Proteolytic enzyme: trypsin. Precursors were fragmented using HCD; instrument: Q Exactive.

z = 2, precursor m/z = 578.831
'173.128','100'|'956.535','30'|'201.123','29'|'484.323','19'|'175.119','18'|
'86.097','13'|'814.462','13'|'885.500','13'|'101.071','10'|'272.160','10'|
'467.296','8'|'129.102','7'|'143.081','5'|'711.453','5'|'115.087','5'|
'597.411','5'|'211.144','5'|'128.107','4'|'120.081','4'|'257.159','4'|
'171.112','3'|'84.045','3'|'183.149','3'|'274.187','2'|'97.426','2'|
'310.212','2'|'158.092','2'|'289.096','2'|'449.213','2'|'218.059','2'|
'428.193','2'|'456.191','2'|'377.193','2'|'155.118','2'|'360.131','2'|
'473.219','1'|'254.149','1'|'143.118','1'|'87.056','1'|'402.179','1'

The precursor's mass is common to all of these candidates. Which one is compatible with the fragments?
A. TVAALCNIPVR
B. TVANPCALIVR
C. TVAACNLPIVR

(C)

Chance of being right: 99%
Peak assignments: 175.119 = y(1) +R, 274.187 = y(2) +V, 484.323 = y(4) +PI, 597.411 = y(5) +L, 711.453 = y(6) +N, 814.462 = y(7) +C, 885.500 = y(8) +A, 956.535 = y(9) +A, 201.123 = b(2) +TV, 272.160 = b(3) +A, 158.092 = y(1)-NH3, 257.159 = y(2)-NH3, 467.296 = y(4)-NH3, 254.149 = b(3)-H2O, 428.193 = b(5)-H2O, 173.128 = a(2), 115.087 = AA-CO internal, 143.081 = AA internal, 143.118 = VA-CO internal, 171.112 = VA internal, 183.149 = LP-CO internal, 211.144 = LP internal, 218.059 = CN internal, 289.096 = ACN internal, 310.212 = PIV internal, 360.131 = AACN internal, 402.179 = ACNL internal, 86.097 = Imm-L/I, 87.056 = Imm-N